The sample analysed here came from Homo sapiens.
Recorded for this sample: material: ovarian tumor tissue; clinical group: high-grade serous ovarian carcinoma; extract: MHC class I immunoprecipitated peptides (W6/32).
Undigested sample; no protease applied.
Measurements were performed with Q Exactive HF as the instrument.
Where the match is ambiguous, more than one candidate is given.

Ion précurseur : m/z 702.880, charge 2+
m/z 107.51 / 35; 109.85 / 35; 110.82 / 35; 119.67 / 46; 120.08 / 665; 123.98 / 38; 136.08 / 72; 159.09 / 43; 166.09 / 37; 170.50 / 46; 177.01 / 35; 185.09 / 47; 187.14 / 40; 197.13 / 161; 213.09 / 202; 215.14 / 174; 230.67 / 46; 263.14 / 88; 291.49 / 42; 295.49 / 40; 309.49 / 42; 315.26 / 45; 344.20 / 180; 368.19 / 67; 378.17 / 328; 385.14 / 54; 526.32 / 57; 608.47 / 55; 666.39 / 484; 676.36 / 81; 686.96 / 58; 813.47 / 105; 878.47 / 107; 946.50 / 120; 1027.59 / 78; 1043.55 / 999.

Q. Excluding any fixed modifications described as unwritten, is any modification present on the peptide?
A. None.

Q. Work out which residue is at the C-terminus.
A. Phenylalanine, F.

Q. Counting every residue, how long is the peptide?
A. Peptide length = 13 residues.

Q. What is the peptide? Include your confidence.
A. LTFPNGVKGLPDF [99%]

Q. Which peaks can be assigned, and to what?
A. 166.09 = y1, 378.17 = y3, 676.36 = y6, 946.50 = y9, 1043.55 = y10, 215.14 = b2, 1027.59 = b10, 197.13 = b2-H2O, 344.20 = b3-H2O, 187.14 = a2, 185.09 = int PD-CO, 213.09 = int PD, 368.19 = int PNGV, 120.08 = imm(F)

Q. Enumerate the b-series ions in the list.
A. b2 and b10.

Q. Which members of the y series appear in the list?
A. y1, y3, y6, y9 and y10.

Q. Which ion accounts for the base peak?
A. The peak at m/z 1043.55 is assigned to y10, which represents the last 10 residues (PNGVKGLPDF), charge 1+.